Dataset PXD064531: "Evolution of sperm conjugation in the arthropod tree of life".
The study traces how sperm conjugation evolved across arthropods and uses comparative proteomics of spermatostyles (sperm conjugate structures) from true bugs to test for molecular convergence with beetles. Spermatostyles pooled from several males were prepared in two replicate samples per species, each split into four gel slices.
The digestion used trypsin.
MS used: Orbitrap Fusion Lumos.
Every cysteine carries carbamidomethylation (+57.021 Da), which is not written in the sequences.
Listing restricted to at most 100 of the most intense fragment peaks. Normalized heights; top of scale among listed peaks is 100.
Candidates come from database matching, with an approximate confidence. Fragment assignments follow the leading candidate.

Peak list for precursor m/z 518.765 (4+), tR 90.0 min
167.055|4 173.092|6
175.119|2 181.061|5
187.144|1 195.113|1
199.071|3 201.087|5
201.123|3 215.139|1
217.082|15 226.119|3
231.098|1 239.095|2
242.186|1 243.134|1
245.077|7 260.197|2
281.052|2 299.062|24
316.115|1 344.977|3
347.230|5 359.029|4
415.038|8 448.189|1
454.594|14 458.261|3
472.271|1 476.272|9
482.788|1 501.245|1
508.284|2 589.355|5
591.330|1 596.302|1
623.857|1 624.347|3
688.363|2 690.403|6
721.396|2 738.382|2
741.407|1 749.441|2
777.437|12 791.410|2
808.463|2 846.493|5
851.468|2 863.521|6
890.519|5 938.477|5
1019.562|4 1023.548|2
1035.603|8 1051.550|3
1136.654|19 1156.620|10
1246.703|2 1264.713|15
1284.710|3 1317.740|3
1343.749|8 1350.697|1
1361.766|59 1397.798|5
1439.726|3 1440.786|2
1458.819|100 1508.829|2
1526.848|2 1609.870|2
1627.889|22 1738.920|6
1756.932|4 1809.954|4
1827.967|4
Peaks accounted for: 1627.889 y14+, 217.082 a2+, 777.437 y7+, 1156.620 y10+, 476.272 y4+, 245.077 b2+, 1738.920 y15-H2O+, 690.403 y6+, 589.355 y5+, 347.230 y3+, 890.519 y8+, 1397.798 y12+, 1827.967 y16+, 1809.954 y16-H2O+, 1756.932 y15+, 1019.562 y9+, 1284.710 y11+, 458.261 y4-H2O+, 1609.870 y14-H2O+, 1526.848 y13+, 260.197 y2+, 1508.829 y13-H2O+, 508.284 int. ELKH, 316.115 b3+, 242.186 y2-H2O+
Proposed sequence: DEAETELKHELSTLESLK (near certain, 99%)
Formula: C88H146N22O35
Calculated monoisotopic mass: 2071.0321 Da
Intensity explained: 28%
Bond coverage: 15 of 17
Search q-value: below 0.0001
Residues the ladder does not order: D1-E2, L17-K18